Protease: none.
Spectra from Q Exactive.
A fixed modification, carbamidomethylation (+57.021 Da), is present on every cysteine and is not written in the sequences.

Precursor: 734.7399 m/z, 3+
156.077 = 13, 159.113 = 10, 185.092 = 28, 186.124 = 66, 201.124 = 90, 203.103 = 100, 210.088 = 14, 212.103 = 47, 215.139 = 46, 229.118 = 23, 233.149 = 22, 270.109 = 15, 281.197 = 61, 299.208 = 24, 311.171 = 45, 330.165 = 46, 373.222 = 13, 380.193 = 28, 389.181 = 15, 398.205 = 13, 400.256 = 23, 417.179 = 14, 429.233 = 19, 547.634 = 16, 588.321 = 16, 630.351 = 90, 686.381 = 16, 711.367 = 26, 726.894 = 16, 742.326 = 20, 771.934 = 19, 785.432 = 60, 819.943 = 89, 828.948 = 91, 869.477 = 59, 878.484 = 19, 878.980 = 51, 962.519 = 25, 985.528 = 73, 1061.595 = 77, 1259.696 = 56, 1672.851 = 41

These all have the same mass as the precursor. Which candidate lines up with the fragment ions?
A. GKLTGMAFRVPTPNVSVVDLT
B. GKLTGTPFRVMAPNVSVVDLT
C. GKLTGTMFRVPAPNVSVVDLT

Best fit: A

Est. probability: 0.99
Fragment annotation: y2 = 233.149, b2 = 186.124, b3 = 299.208, b4 = 400.256, b6 = 588.321, b9 = 962.519, b10 = 1061.595, b12 = 1259.696, b12^2+ = 630.351, b15^2+ = 785.432, b16^2+ = 828.948, b17^2+ = 878.484, b19^2+ = 985.528, y2-18 = 215.139, y3-18 = 330.165, y4-18 = 429.233, b3-18 = 281.197, b14-18^2+ = 726.894, b16-18^2+ = 819.943, b17-18^2+ = 869.477, int. DL-28 = 201.124, int. PN = 212.103, int. DL = 229.118, int. PNV = 311.171, int. PNVS = 398.205